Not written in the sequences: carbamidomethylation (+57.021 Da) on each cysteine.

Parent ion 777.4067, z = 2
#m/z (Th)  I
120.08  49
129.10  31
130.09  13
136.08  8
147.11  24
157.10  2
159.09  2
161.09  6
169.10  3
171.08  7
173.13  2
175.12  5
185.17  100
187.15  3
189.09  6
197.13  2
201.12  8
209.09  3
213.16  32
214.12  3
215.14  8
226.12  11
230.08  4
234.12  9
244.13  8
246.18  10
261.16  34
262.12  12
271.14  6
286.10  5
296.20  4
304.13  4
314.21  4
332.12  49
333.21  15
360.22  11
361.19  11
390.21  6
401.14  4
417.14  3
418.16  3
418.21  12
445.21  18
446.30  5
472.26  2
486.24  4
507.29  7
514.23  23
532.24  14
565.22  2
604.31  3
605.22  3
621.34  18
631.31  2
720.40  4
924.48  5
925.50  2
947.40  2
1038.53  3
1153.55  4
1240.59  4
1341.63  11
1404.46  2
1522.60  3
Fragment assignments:
- Imm-F, 120.08
- y1-18, 129.10
- y1-17, 130.09
- y1, 147.11
- internal GV, 157.10
- internal TS-28, 161.09
- internal TS-18, 171.08
- a2, 185.17
- internal IT-28, 187.15
- internal TS, 189.09
- internal IT-18, 197.13
- b2, 213.16
- internal VN, 214.12
- internal IT, 215.14
- internal DN, 230.08
- internal NF-28, 234.12
- y2-17, 244.13
- y2, 261.16
- internal NF, 262.12
- internal GVN, 271.14
- b3-18, 296.20
- b3, 314.21
- y3, 360.22
- internal VNF, 361.19
- internal TSDN, 418.16
- internal NFGV, 418.21
- y4, 507.29
- y5-17, 604.31
- y5, 621.34
- y6, 720.40
- y8, 924.48
- y9, 1038.53
- y10, 1153.55
- y11, 1240.59
- y12, 1341.63
Best candidate: VITSDNFGVNFVNK, almost certain, 99%
Bond coverage: 11 of 13
Protein: DUF4954 domain-containing protein (HMPREF9195_01962, A0AA87NRZ0)
Protein positions: 5-18
Neutral mass: 1552.799 Da
Stretches of unproven order: V1-I2, F7-G8

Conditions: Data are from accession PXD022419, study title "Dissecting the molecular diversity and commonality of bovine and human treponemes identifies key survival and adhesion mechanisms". Experimental condition: material: cell pellet. Protease for the digest: trypsin. Note that the instrument was Q Exactive.